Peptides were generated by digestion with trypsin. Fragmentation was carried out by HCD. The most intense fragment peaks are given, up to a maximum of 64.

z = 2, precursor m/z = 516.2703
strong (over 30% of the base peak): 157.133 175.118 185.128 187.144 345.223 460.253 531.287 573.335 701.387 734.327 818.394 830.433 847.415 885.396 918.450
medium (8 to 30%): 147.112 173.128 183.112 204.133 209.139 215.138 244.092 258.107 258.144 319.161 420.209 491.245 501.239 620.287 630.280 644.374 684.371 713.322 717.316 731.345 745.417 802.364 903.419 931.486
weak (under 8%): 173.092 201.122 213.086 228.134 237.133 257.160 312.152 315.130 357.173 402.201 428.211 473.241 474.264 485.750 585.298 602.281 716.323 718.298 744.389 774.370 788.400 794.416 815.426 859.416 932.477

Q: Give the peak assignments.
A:
- 147.112: y1
- 204.133: y2
- 319.161: y3
- 420.209: y4
- 491.245: y5
- 620.287: y6
- 734.327: y7
- 847.415: y8
- 918.450: y9
- 185.128: b2
- 402.201: y4-H2O
- 473.241: y5-H2O
- 602.281: y6-H2O
- 716.323: y7-H2O
- 157.133: a2
- 315.130: internal NEA
- 357.173: internal LNE
- 428.211: internal ALNE

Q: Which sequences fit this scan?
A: IALNEATDGK
Confidence: 99%
Other contenders: -

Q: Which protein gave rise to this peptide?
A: Photosynthetic protein synthase I (B9G79_16895, A0A1Z3NCH1, Bdellovibrio bacteriovorus), residues 221 to 230.